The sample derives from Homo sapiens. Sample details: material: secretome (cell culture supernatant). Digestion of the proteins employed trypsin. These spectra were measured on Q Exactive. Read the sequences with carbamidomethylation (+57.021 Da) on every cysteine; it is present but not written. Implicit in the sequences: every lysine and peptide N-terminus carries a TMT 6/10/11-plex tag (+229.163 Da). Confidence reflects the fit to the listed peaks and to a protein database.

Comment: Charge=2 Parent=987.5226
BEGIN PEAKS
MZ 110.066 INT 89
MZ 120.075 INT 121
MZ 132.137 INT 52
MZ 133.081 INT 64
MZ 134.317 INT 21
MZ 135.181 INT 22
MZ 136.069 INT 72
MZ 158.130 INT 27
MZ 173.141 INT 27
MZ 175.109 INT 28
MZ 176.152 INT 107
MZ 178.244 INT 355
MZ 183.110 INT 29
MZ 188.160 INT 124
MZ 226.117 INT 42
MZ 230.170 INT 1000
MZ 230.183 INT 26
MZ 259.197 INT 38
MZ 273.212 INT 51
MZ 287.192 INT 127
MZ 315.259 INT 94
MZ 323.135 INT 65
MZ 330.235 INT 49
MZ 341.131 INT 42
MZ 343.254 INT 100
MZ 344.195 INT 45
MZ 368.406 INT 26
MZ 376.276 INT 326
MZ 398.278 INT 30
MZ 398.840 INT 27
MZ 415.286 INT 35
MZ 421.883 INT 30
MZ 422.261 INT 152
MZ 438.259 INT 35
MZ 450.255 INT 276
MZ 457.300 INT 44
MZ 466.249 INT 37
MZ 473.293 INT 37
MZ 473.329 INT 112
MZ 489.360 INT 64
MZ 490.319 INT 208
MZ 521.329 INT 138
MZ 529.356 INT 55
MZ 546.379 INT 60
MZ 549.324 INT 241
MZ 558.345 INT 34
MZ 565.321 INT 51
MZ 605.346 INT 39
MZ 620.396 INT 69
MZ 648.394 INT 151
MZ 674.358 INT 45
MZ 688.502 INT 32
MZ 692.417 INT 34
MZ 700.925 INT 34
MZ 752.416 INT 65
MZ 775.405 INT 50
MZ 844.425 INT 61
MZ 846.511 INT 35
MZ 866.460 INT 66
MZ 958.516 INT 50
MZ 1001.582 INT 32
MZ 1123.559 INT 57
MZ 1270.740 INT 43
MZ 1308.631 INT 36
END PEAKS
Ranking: {"GYVVW[Dioxidation]QEVFDNK": "probable"}
Chemical formula: C86[13C]8H138N18[15N]2O26
Mass error: +0.3 ppm
Explained intensity: 53%
Taxon: Homo sapiens
Measured neutral mass: 1973.031 Da
Order not shown by the fragments: Q6-E7
Peak annotations: {"230.17": "intact tag", "259.20": "a1", "287.19": "b1", "376.28": "y1", "422.26": "a2", "450.26": "b2", "473.29": "y2-NH3", "490.32": "y2", "521.33": "a3", "549.32": "b3", "605.35": "y3", "620.40": "a4", "648.39": "b4", "752.42": "y4", "844.43": "y11^2", "866.46": "b5", "1123.56": "b7"}